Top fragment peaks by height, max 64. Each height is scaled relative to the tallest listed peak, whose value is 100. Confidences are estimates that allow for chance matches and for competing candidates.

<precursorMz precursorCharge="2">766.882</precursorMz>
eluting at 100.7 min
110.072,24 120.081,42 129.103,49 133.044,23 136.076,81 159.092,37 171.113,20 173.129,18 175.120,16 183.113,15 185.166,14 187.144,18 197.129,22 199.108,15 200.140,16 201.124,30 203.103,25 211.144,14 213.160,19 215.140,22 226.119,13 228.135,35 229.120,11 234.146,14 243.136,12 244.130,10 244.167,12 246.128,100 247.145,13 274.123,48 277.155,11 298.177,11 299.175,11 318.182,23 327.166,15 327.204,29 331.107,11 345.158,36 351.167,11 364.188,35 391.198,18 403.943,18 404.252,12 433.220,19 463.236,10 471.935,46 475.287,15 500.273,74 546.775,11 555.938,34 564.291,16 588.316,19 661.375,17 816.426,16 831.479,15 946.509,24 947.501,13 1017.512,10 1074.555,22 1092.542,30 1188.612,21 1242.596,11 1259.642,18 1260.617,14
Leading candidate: C(+57.02)LANGAN(+0.98)GIWAGLSK (99%)
Modified residues: carbamidomethylation on C1 and deamidation on N7 | Precursor neutral mass: 1531.749 Da | Residues whose order the peaks leave open: C1-L2, G5-A6, G8-I9, G12-L13, S14-K15
Ion assignments: 246.128 -> a2+ | 500.273 -> y10-H2O++ | 129.103 -> y1-H2O+ | 274.123 -> b2+ | 159.092 -> imm(W) | 345.158 -> b3+ | 946.509 -> y9+ | 133.044 -> a1+ | 1074.555 -> y11+ | 1188.612 -> y12+ | 1259.642 -> y13+ | 661.375 -> y6+ | 831.479 -> y8+ | 475.287 -> y5+ | 234.146 -> y2+ | 404.252 -> y4+ | 299.175 -> int(LAN) | 1242.596 -> y13-NH3+

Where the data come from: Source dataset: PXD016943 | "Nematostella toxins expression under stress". In terms of species, the sample is from Nematostella vectensis. The sample: material: whole polyps (3 females pooled); strain: North Carolina population; treatment: control (20 °C, normal conditions). The proteins underwent trypsin digestion. These are HCD spectra acquired on Q Exactive.